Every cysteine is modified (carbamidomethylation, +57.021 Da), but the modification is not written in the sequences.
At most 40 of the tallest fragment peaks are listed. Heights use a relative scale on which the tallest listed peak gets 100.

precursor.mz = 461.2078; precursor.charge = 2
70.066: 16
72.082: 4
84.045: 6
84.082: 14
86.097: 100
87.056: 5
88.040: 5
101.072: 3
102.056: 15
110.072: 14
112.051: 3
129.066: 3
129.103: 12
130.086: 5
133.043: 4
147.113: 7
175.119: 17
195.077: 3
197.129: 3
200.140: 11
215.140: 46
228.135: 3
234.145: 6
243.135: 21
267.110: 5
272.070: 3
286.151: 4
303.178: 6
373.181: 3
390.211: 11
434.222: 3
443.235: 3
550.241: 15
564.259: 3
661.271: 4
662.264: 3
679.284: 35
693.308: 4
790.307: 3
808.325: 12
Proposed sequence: LEECSQR 99%
Cleavages seen: 6 of 6; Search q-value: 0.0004; Protein: Proto-oncogene vav (VAV1, P15498); Location: 308-314; Order not shown by the fragments: none
Peak identities: 175.119 -> y1, 303.178 -> y2, 390.211 -> y3, 550.241 -> y4, 679.284 -> y5, 808.325 -> y6, 243.135 -> b2, 286.151 -> y2-NH3, 373.181 -> y3-NH3, 267.110 -> y4-NH3++, 661.271 -> y5-H2O, 662.264 -> y5-NH3, 215.140 -> a2, 84.045 -> imm E-H2O, 86.097 -> imm L/I, 101.072 -> imm Q, 102.056 -> imm E, 133.043 -> imm C(cam)

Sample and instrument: The sample originates from Homo sapiens. Sample details: treatment: vehicle (DMSO); time: 7 h; method: label-free. The sample was digested using trypsin. The fragments were produced by HCD.